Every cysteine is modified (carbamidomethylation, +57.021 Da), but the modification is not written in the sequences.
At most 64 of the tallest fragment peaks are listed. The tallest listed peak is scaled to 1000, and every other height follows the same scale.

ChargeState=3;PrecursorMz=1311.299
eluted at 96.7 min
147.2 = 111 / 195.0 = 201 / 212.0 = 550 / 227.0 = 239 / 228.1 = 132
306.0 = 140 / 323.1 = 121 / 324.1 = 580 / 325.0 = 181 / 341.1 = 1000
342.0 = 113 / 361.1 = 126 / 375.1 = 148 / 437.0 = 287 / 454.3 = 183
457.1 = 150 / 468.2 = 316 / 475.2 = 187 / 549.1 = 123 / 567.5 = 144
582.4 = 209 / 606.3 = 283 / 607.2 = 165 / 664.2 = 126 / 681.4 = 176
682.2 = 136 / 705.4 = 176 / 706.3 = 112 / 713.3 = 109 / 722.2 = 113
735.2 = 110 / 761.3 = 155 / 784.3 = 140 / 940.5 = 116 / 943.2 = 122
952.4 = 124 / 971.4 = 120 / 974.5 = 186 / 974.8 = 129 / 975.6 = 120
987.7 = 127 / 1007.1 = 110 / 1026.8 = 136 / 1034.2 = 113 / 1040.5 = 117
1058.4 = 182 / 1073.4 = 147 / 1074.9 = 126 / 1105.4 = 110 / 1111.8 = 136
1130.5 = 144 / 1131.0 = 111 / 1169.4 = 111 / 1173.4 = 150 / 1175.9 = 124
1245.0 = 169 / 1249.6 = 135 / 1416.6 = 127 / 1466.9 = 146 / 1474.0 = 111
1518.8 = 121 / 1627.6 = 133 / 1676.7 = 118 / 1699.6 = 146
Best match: NPELQVDFGTGTGQGGDIPFRFWYCDGIVVMNTLK
Confidence in the match: secure
Other candidates: n/a
Molecular formula: C177H263N45O53S2
Matched intensity: 45%
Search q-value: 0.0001
Precursor neutral mass: 3930.875 Da
Fragment assignments: 147.2 y1 | 361.1 y3 | 475.2 y4 | 606.3 y5 | 705.4 y6 | 974.5 y9 | 1249.6 y11 | 1245.0 y21++ | 1466.9 y26++ | 212.0 b2 | 341.1 b3 | 454.3 b4 | 582.4 b5 | 681.4 b6 | 195.0 b2-NH3 | 323.1 b3-H2O | 324.1 b3-NH3 | 664.2 b6-NH3 | 1007.1 b20-H2O++ | 1130.5 a11 or y18++ | 1416.6 y25++ or a14

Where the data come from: Proteolysis was carried out with trypsin. Method used for fragmentation: HCD. Low-resolution MS/MS; allow 0.5 m/z on fragment masses.